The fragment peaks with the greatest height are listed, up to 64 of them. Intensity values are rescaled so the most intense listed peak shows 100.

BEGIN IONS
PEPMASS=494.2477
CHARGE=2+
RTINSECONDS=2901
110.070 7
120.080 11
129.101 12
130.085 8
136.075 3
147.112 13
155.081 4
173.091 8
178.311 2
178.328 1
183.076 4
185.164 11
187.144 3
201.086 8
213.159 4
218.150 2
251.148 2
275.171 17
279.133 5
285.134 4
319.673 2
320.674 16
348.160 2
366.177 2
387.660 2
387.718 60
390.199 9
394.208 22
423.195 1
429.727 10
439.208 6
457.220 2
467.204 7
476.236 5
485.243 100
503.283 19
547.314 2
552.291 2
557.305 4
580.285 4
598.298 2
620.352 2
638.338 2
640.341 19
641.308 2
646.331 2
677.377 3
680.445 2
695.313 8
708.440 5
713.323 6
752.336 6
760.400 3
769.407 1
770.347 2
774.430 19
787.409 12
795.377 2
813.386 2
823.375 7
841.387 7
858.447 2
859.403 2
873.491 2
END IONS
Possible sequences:
* EAFHLDGAK | almost certain, 99%
Theoretical neutral mass: 986.4821 Da | Protein's organism: Rhodotorula toruloides | Observed mass: 986.481 Da | Specificity: one end was not made by the enzyme | Order not fixed by the main ion series: none
Marked peaks: parent-H2O++ 485.243, y(7)++ 394.208, y(6) 640.341, y(5) 503.283, y(3) 275.171, y(6)++ 320.674, y(1) 147.112, y(1)-H2O 129.101, y(7) 787.409, immonium F 120.080, y(8)++ 429.727, y(4) 390.199, a(2) 173.091, y(1)-NH3 130.085, b(6)-H2O 695.313, b(2) 201.086, b(4)-H2O 467.204, immonium H 110.070, b(8) 841.387, b(8)-H2O 823.375, b(6) 713.323, b(7)-H2O 752.336, b(2)-H2O 183.076, b(5)-H2O 580.285, int FH 285.134, a(8) 813.386, int HLD 366.177, b(5) 598.298, y(2) 218.150, y(8) 858.447, int HL 251.148, b(7) 770.347, int HLDG 423.195

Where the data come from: Organisms in this study: Yarrowia lipolytica and Rhodotorula toruloides. Recorded for this sample: strain: IFO0880; material: cells; method: label-free data-dependent acquisition, Orbitrap Fusion Lumos. Digestion was done with trypsin. MS/MS fragmentation: HCD.